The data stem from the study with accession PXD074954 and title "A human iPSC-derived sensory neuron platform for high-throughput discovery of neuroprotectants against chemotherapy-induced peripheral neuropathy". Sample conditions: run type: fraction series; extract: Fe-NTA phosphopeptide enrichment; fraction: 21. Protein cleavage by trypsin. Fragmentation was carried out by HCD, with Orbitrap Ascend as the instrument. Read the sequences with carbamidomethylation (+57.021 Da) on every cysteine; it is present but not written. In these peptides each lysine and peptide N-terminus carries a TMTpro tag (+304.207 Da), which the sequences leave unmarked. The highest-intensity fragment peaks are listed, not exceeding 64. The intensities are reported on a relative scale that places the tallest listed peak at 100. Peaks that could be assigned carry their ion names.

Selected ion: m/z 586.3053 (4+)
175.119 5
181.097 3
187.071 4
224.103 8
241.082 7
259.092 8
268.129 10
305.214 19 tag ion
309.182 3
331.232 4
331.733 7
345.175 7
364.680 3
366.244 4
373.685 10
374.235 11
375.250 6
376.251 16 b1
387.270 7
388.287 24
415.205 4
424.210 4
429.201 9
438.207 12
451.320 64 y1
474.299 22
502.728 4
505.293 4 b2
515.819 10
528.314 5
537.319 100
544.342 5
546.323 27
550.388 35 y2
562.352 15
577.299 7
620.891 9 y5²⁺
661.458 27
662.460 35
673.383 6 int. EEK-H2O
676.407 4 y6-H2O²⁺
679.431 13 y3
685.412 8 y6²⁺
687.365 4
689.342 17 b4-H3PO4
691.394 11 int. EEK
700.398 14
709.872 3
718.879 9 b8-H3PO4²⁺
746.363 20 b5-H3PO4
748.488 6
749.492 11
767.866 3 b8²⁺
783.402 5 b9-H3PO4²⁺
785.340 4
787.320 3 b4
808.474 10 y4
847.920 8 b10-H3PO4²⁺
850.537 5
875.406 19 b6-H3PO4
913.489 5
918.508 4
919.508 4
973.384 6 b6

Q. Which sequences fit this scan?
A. AES[+79.9663]DGEEKEEVK
Match confidence: confident
Lower-ranked matches: n/a

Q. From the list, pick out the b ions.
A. b1, b2, b4, b6 and b8.

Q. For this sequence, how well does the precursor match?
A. The calculated m/z equals 586.3041; accordingly, the error equals +2.1 ppm.